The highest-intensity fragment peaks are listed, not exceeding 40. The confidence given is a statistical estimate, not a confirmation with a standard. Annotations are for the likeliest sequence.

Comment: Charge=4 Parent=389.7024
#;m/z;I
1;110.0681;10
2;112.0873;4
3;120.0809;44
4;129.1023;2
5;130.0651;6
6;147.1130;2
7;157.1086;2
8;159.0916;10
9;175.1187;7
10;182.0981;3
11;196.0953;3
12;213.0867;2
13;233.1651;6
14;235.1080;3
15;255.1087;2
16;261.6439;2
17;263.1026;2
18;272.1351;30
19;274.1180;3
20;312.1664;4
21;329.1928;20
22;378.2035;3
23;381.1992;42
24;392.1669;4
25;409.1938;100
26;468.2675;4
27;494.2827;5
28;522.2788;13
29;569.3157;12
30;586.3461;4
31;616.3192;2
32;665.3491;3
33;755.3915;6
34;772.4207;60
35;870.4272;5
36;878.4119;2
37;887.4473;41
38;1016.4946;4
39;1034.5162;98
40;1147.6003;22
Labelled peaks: 409.1938 [b3+], 1034.5162 [y8+], 772.4207 [y6+], 120.0809 [immonium F], 381.1992 [a3+], 887.4473 [y7+], 272.1351 [b2+], 1147.6003 [y9+], 329.1928 [y3+], 522.2788 [b4+], 569.3157 [y5-NH3+], 159.0916 [immonium W], 175.1187 [y1+], 755.3915 [y6-NH3+], 870.4272 [y7-NH3+], 494.2827 [a4+], 112.0873 [immonium R-NH3], 392.1669 [b3-NH3+], 586.3461 [y5+], 312.1664 [y3-NH3+], 468.2675 [y4-NH3+], 235.1080 [FD-CO internal], 196.0953 [b3-H2O++], 378.2035 [y6-NH3++], 261.6439 [b4++], 263.1026 [FD internal], 255.1087 [b2-NH3+], 157.1086 [y1-H2O+]
Possible identities:
* RDHLFDWTRPGR (confidence 99%)
Theoretical neutral mass: 1554.7804 Da
Precursor error: +0.1 ppm
Bond coverage: 8 of 11
Protein: Linoleate diol synthase (SMACR_09193, A0A8S9A3N1)
Observed mass: 1554.780 Da
Residues the ladder does not order: R1-D2, T8-R9, P10-G11

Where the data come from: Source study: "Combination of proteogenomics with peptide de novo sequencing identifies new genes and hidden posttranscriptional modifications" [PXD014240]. The sample material stems from Sordaria macrospora. Experimental condition: strain: R19027 (wild type); genotype: wild type; genome: PRJNA391581; material: mycelium; time: 7 days; medium: BMM liquid medium; method: trypsin digestion, pH 8. Proteins were subjected to digestion with trypsin.